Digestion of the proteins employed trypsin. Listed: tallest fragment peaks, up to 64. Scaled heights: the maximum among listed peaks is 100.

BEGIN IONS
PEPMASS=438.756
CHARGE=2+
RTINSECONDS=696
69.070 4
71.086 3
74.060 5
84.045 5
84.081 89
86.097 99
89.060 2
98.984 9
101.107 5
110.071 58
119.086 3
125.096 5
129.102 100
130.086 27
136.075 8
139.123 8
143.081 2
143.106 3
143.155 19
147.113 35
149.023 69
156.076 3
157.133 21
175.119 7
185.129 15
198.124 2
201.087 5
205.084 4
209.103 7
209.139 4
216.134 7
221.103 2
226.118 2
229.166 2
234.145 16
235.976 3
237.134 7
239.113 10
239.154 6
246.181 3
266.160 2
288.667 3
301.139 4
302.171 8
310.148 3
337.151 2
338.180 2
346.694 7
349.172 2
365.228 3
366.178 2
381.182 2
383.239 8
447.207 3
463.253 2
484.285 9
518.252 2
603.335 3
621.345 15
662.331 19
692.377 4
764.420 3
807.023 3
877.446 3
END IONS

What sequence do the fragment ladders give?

Precursor neutral mass is 875.497 Da (m/z 438.756, charge state 2+).

y ladder as read from the C-terminus, with water plus a proton (19.018) as the base:
y1 147.113: +128.095 = K
y2 246.181: +99.068 = V
y3 383.239: +137.058 = H
y4 484.285: +101.046 = T
y5 621.345: +137.060 = H
y6 692.377: +71.032 = A
Delta (MH+ - last y): 184.13 = a gap, perhaps A + L/I

From these steps alone: <gap 184.13>AHTHVK.

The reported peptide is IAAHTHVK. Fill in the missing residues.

184.13 Da is IA, whose residues add up to 184.121.
Total: 875.498 Da calculated, 875.497 Da from the precursor.

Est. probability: 99%
Peak assignments: 74.060 immonium T, 84.081 immonium K-NH3, 86.097 immonium L/I, 101.107 immonium K, 110.071 immonium H, 129.102 y1-H2O, 130.086 y1-NH3, 147.113 y1, 157.133 a2, 185.129 b2, 246.181 y2, 302.171 y5-H2O²⁺, 310.148 int(AHT), 338.180 y6-NH3²⁺, 346.694 y6²⁺, 365.228 y3-H2O, 383.239 y3, 447.207 int(AHTH), 484.285 y4, 603.335 y5-H2O, 621.345 y5, 692.377 y6